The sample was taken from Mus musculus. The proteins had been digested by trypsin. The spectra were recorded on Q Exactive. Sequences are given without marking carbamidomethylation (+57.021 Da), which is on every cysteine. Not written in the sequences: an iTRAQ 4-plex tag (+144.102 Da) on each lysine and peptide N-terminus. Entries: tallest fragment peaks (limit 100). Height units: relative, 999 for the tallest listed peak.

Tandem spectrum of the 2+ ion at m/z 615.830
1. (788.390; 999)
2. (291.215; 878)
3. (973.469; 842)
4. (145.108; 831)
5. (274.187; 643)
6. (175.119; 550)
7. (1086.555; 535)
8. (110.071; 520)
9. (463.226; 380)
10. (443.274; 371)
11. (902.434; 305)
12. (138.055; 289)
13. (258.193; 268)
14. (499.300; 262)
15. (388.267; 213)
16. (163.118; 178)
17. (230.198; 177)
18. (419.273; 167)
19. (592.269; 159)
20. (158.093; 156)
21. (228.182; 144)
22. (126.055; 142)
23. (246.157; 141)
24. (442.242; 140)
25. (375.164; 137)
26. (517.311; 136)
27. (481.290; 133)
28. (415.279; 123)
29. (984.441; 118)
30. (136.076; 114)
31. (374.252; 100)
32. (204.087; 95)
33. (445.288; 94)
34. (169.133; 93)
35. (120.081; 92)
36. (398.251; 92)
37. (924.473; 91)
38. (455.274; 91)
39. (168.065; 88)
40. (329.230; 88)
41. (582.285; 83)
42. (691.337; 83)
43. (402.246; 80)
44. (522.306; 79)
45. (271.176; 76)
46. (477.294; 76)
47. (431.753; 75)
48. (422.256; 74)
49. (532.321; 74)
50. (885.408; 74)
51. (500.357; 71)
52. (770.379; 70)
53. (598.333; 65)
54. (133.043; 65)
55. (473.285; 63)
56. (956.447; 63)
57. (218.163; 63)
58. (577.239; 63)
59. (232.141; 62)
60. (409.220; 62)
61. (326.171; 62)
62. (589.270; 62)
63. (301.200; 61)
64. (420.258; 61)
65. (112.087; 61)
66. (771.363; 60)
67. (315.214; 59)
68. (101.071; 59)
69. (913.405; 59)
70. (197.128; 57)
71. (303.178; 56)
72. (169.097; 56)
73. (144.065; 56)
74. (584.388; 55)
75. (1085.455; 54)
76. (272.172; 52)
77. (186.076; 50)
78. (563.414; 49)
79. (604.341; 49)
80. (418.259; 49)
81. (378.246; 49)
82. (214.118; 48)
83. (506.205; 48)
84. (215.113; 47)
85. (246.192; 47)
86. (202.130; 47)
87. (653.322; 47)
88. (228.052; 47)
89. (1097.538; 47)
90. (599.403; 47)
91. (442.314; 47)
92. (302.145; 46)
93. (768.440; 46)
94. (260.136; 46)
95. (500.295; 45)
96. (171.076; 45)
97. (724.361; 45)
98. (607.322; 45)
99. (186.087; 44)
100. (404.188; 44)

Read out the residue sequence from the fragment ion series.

The 2+ precursor ion, m/z 615.830, has neutral mass 1229.645 Da.

y ladder, starting at 19.018 for water plus a proton, read from the C-terminus:
y1 175.119: +156.101 = R
y2 232.141: +57.022 = G
y? 463.226: +231.085 = a gap that fits A + C(+57.02) (order open)
y? 592.269: +129.043 = E
y? 691.337: +99.068 = V
y? 788.390: +97.053 = P
y? 902.434: +114.044 = N
y? 973.469: +71.035 = A
What is left from the last y ion to MH+: 257.18 = L/I with the terminal +144.10

The b series is read from the N-terminus and starts from a proton (1.007):
b1 258.193: +257.186 = L/I with the terminal +144.10
b2 329.230: +71.037 = A
b3 443.274: +114.044 = N
b? 768.440: +325.166 = a gap, left open

The steps fix LANPVE<231.085>GR, where a mass stands for residues that they leave open. L stands for leucine or isoleucine, which have the same mass.

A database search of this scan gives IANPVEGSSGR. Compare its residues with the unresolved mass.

231.085 Da is GSS, whose residues add up to 231.086.
The whole peptide comes to 1229.649 Da, against 1229.645 measured.

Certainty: very high
Annotated peaks: 112.09 R-17 immonium | 145.11 intact tag | 158.09 y1-17 | 175.12 y1 | 215.11 y2-17 | 230.20 a1 | 232.14 y2 | 258.19 b1 | 302.15 y3-17 | 326.17 internal-PVE | 329.23 b2 | 415.28 a3 | 443.27 b3 | 463.23 y5 | 592.27 y6 | 607.32 parent-17^2 | 691.34 y7 | 768.44 b6 | 770.38 y8-18 | 771.36 y8-17 | 788.39 y8 | 885.41 y9-17 | 902.43 y9 | 956.45 y10-17 | 973.47 y10